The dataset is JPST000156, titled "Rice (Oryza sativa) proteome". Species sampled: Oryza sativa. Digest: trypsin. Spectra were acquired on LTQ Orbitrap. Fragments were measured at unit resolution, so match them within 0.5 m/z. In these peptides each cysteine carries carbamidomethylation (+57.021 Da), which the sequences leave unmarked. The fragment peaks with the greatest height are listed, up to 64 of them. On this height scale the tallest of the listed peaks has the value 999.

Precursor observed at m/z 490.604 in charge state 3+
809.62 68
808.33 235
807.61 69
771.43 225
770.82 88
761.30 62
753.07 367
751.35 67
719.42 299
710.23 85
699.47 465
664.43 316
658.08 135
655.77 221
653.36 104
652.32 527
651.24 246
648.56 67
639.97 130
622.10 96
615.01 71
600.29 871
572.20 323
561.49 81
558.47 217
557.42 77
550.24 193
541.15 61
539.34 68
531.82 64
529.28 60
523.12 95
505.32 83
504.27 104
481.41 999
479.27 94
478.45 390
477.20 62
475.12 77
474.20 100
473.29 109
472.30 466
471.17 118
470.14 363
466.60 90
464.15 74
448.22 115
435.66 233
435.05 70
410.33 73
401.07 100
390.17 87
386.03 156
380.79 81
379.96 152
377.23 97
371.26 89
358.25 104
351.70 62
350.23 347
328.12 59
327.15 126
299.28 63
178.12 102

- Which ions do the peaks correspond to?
  358.25 = y3 +NPK, 472.30 = y4 +N, 600.29 = y5 +Q, 699.47 = y6 +V, 350.23 = y6²⁺, 550.24 = y10²⁺, 664.43 = y12²⁺ +EV, 371.26 = b4, 470.14 = b5 +V, 557.42 = b6 +S, 771.43 = b8 +TI, 435.66 = b9²⁺ +V, 539.34 = b6-H2O, 377.23 = b8-H2O²⁺, 529.28 = a6, 471.17 = b5 13C, 473.29 = y4 13C

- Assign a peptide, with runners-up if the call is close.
  AAEVVSTIVQNNPK 99%